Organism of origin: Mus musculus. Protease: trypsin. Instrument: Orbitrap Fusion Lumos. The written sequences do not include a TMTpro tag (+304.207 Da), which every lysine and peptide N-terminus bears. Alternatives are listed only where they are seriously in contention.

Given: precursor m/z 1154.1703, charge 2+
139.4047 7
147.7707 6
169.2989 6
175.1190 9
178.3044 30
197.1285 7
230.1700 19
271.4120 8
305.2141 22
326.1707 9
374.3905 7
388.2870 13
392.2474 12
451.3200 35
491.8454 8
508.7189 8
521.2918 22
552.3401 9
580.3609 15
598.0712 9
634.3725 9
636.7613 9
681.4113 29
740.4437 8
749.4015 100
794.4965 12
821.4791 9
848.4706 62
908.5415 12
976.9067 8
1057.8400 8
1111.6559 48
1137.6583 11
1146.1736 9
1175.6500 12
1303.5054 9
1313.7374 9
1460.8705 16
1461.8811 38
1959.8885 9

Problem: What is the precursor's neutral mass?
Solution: Multiplying (m/z − 1.00728) by 2 gives a neutral mass of 2306.326 Da.

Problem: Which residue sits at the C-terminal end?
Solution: Lysine (K)

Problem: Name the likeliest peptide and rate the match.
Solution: SELDVPVEILNITEK (prob. 0.99)

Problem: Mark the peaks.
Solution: 451.3200 (y1), 580.3609 (y2), 681.4113 (y3), 794.4965 (y4), 908.5415 (y5), 392.2474 (b1), 521.2918 (b2), 634.3725 (b3), 749.4015 (b4), 848.4706 (b5), 197.1285 (int(VP)), 326.1707 (int(PVE)), 552.3401 (int(PVEIL)), 305.2141 (intact tag)